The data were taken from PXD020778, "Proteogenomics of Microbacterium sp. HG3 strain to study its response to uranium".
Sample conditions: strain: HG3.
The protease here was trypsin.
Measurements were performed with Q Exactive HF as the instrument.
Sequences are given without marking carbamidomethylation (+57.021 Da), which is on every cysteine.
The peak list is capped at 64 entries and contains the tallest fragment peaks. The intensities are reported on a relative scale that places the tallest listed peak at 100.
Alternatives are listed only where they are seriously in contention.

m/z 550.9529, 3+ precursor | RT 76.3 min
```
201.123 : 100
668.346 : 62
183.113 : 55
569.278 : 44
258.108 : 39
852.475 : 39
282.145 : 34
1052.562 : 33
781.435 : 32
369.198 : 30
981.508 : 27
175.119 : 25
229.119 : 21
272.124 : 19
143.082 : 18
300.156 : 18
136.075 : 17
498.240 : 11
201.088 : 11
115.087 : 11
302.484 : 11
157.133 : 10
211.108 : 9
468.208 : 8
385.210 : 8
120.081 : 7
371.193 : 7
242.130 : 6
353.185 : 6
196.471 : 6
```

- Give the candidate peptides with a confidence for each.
    EVAADIAEAIVAEGHR, secure

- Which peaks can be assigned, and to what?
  [(201.123, "a2"), (668.346, "y6"), (569.278, "y5"), (258.108, "internal AAD"), (852.475, "y8"), (282.145, "b3-18"), (1052.562, "y10"), (781.435, "y7"), (369.198, "y3"), (981.508, "y9"), (175.119, "y1"), (229.119, "b2"), (272.124, "internal AEA"), (143.082, "internal AA"), (300.156, "b3"), (498.240, "y4"), (201.088, "internal AE"), (115.087, "internal AA-28"), (211.108, "b2-18"), (468.208, "b5-18"), (385.210, "internal IAEA"), (371.193, "b4"), (353.185, "b4-18")]

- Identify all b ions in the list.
  b2, b3 and b4.

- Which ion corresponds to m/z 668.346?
  m/z: 668.346 | Ion: y6 | Description: the last 6 residues (VAEGHR), charge 1+

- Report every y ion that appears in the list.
  y1, y3, y4, y5, y6, y7, y8, y9 and y10.